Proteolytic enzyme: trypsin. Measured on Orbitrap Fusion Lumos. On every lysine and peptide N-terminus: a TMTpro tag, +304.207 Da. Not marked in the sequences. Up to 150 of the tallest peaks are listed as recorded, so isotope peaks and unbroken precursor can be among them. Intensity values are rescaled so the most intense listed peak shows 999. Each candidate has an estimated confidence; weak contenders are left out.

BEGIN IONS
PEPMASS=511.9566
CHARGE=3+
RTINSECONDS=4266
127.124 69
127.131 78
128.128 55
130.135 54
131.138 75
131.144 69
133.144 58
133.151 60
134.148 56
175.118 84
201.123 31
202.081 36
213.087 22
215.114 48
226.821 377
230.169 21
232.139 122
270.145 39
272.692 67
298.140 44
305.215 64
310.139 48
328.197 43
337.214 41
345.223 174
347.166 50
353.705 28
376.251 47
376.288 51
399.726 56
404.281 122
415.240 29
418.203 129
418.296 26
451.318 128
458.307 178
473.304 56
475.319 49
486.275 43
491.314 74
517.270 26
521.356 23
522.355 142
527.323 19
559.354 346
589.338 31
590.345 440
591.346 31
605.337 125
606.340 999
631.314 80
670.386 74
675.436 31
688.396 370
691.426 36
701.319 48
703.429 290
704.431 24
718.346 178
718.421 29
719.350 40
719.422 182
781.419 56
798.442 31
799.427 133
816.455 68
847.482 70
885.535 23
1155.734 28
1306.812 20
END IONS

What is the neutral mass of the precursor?
Evaluating 3 × (m/z − 1.00728) gives 1532.848 Da.

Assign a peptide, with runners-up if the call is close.
AVDLISNVAGDR (95%)

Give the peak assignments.
- 127.124: reporter ion
- 127.131: reporter ion
- 128.128: reporter ion
- 130.135: reporter ion
- 131.138: reporter ion
- 131.144: reporter ion
- 133.144: reporter ion
- 133.151: reporter ion
- 134.148: reporter ion
- 175.118: y1
- 305.215: intact tag
- 347.166: y3
- 376.251: b1
- 418.203: y4
- 475.319: b2
- 517.270: y5
- 590.345: b3
- 591.346: b3+i
- 631.314: y6
- 675.436: a4
- 701.319: y7-NH3
- 703.429: b4
- 704.431: b4+i
- 718.346: y7
- 719.350: y7+i
- 885.535: b6-H2O

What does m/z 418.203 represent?
The peak at m/z 418.203 is the ion y4, which here means the last 4 residues (AGDR), charge 1+.

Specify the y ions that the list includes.
y1, y3, y4, y5, y6 and y7.

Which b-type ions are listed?
b1, b2, b3 and b4.